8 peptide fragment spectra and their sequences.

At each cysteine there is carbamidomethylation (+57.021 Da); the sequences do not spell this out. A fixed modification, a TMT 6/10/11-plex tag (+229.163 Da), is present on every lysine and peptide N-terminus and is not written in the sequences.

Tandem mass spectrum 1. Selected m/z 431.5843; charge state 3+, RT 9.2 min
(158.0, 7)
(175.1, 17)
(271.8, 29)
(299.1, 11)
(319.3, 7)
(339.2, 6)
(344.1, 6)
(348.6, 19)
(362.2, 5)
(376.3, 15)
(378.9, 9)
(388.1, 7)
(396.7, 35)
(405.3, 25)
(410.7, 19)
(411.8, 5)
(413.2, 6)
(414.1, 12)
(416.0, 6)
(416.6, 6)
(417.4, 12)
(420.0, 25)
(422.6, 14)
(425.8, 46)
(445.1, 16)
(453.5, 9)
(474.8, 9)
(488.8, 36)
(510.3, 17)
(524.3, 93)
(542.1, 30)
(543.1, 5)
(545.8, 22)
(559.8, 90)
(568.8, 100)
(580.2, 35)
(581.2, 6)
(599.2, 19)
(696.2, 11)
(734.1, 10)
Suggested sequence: RGPGPGPGAAAR [99%]
Modified residues: only the fixed ones
Precursor error: -0.1 ppm
Organism: Mus musculus
Peak labels: y1-NH3 at 158.0, y1 at 175.1, y6++ at 271.8, b4++ or y3-H2O at 299.1, y8++ at 348.6, b6++ at 376.3, y4 at 388.1, y5 at 445.1, b8++ at 453.5, b9++ at 488.8, b10++ at 524.3, y6 at 542.1, y6 M+1 at 543.1, b11++ at 559.8, b4-NH3 at 580.2, b4-NH3 M+1 at 581.2, y7 at 599.2, y8 at 696.2

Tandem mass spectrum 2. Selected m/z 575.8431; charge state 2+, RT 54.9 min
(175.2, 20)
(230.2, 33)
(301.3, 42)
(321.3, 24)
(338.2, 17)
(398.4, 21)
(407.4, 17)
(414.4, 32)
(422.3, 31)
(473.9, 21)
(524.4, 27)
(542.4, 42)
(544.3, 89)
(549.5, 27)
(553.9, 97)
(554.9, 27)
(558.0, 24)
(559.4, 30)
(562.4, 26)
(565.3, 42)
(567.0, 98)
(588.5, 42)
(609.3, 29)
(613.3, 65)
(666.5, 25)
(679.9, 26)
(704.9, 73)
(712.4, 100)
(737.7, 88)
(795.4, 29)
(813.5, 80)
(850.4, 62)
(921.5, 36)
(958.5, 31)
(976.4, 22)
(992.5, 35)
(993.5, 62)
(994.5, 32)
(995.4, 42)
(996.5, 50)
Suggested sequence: ALQAVTYR [99%]
Modified residues: only the fixed ones
Precursor error: +0.7 ppm
Organism: Mus musculus
Peak labels: y1 at 175.2, b1 at 301.3, y2-NH3 at 321.3, y2 at 338.2, b2 at 414.4, b3-H2O at 524.4, b3 at 542.4, prec-H2O++ at 567.0, y5 at 609.3, b4 at 613.3, b5 at 712.4, y6 at 737.7, b6-H2O at 795.4, b6 at 813.5, y7 at 850.4, b7 at 976.4

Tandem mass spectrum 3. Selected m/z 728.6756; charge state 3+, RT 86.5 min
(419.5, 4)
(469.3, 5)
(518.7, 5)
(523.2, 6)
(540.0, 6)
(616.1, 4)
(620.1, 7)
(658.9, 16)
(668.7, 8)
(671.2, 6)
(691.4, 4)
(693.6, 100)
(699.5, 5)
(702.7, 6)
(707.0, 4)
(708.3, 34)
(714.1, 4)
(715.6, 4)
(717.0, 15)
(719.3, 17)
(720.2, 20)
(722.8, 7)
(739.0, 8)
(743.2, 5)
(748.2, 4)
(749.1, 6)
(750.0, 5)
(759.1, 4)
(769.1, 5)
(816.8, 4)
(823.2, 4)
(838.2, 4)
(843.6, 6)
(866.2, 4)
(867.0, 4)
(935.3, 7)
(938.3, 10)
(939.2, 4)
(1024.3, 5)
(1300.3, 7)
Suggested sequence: FVEVM[Oxidation]SEYNATQSDYR [90%]
Modified residues: oxidation on M5
Precursor error: +0.3 ppm
Organism: Mus musculus
Peak labels: y4 at 540.0, b10++ at 708.3, b6 at 938.3, b6 M+1 at 939.2

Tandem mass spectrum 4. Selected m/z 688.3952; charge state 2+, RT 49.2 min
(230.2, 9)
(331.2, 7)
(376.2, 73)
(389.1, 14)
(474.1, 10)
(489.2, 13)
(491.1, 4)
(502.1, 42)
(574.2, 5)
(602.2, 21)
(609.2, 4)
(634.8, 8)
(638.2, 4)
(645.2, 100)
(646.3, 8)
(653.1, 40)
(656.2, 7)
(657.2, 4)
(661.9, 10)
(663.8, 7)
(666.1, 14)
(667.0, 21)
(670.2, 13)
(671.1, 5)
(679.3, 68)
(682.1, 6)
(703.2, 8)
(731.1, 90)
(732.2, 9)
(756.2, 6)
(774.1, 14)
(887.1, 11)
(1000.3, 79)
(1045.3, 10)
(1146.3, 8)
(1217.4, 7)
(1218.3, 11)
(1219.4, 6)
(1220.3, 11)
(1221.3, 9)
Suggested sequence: TGTLEPGDK [99%]
Modified residues: only the fixed ones
Precursor error: -0.1 ppm
Organism: Mus musculus
Peak labels: b1 at 331.2, y1 at 376.2, y2-NH3 at 474.1, b3 at 489.2, y2 at 491.1, a4 at 574.2, b4 at 602.2, y4 at 645.2, y4 M+1 at 646.3, prec-H2O++ at 679.3, a5 at 703.2, b5 at 731.1, b5 M+1 at 732.2, y5-H2O at 756.2, y5 at 774.1, y6 at 887.1, b8 at 1000.3, y8 at 1045.3

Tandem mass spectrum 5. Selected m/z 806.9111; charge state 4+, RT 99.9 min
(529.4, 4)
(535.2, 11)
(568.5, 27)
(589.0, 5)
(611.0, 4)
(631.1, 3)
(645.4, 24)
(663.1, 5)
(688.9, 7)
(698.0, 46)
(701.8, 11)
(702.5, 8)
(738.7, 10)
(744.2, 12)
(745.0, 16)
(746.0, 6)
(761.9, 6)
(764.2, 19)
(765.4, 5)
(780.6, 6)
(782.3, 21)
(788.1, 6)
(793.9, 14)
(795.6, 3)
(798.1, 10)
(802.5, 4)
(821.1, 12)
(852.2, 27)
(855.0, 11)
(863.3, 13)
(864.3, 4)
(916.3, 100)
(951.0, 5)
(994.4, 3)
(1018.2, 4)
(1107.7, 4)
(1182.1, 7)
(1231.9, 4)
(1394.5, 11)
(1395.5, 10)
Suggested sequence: YRIEQGSLILSNVQPSDTMVTQCEAR [90%]
Modified residues: only the fixed ones
Precursor error: -0.5 ppm
Peak labels: y4 at 535.2, b8++ at 589.0, b9++ or b3-NH3 at 645.4, y5 at 663.1, y12++ at 698.0, b10++ at 701.8, y13++ at 761.9, y6 at 764.2, y6 M+1 at 765.4, b13++ at 852.2, y7 at 863.3, y7 M+1 at 864.3, b14++ at 916.3, y8 at 994.4, y12 at 1394.5, y12 M+1 at 1395.5

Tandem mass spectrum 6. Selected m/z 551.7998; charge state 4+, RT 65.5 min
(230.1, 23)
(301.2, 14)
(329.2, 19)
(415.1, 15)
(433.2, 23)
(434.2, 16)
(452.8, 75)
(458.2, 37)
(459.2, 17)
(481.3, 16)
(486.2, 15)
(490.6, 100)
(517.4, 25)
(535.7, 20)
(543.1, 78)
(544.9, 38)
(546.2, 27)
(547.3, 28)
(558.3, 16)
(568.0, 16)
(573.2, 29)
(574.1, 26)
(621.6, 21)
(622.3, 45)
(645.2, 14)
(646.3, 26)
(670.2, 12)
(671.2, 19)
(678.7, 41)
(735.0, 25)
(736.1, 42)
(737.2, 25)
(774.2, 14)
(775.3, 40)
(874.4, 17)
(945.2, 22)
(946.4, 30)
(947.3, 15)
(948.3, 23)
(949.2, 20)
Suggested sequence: LNGPQDHNHLLYSTIPR [85%]; something unlisted [15%]
Modified residues: only the fixed ones
Precursor error: +0.0 ppm
Peak labels: b9+++ at 415.1, b10+++ at 452.8, y4 at 486.2, b11+++ at 490.6, prec-H2O++++ at 547.3, y5 at 573.2, y16+++ or b9++ at 621.6, b15+++ at 645.2, b10++ at 678.7, b11++ at 735.0, y6 at 736.1, y6 M+1 at 737.2, y15++ at 874.4

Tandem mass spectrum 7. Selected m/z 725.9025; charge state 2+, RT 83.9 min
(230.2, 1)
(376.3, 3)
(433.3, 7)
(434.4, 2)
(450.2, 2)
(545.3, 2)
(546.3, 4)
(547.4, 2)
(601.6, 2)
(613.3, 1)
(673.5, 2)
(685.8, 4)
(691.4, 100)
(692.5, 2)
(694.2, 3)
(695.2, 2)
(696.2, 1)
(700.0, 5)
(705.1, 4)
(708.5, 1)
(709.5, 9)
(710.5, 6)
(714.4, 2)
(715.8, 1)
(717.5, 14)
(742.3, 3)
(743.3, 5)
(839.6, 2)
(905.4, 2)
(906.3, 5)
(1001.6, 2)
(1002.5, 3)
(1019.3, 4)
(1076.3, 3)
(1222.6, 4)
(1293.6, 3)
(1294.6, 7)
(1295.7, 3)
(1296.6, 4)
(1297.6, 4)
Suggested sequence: GYYEYLGK [99%]
Modified residues: only the fixed ones
Precursor error: -0.4 ppm
Organism: Mus musculus
Peak labels: y1 at 376.3, y2 at 433.3, y2 M+1 at 434.4, b2 at 450.2, y3 at 546.3, y3 M+1 at 547.4, b3 at 613.3, y4-H2O at 691.4, y4 at 709.5, a4 at 714.4, b4 at 742.3, b5 at 905.4

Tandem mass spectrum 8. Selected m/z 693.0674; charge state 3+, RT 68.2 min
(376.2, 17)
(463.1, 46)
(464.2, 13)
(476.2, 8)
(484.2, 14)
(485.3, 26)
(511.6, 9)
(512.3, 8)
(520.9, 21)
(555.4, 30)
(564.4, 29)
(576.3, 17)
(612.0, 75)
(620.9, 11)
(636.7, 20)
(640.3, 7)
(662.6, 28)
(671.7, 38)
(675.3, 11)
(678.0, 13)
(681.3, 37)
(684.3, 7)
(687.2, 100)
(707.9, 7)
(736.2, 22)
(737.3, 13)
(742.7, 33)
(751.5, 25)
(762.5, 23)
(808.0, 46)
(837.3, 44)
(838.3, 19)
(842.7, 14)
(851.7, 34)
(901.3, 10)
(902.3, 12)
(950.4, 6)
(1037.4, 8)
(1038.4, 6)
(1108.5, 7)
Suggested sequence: ALLFGHTASITCLSK [99%]
Modified residues: only the fixed ones
Precursor error: -0.2 ppm
Organism: Mus musculus
Peak labels: y1 at 376.2, y2 at 463.1, y2 M+1 at 464.2, b7++ at 485.3, b8-H2O++ or y12-H2O+++ at 511.6, b8++ at 520.9, b9++ at 564.4, y3 at 576.3, b10-H2O++ at 612.0, b10++ at 620.9, b11++ at 671.7, prec-H2O+++ at 687.2, y4 at 736.2, y4 M+1 at 737.3, b12++ at 751.5, b13++ at 808.0, y5 at 837.3, y5 M+1 at 838.3, b14++ at 851.7, y6 at 950.4, y7 at 1037.4, y7 M+1 at 1038.4, y8 at 1108.5

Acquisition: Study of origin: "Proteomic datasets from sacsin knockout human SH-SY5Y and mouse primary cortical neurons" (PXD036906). The biological source of the sample is Mus musculus. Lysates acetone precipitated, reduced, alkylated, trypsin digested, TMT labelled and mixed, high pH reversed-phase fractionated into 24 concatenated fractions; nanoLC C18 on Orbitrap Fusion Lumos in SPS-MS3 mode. The proteins had been digested by trypsin. The technique used to fragment the peptides was CID. Expect fragment mass errors of up to 0.5 m/z.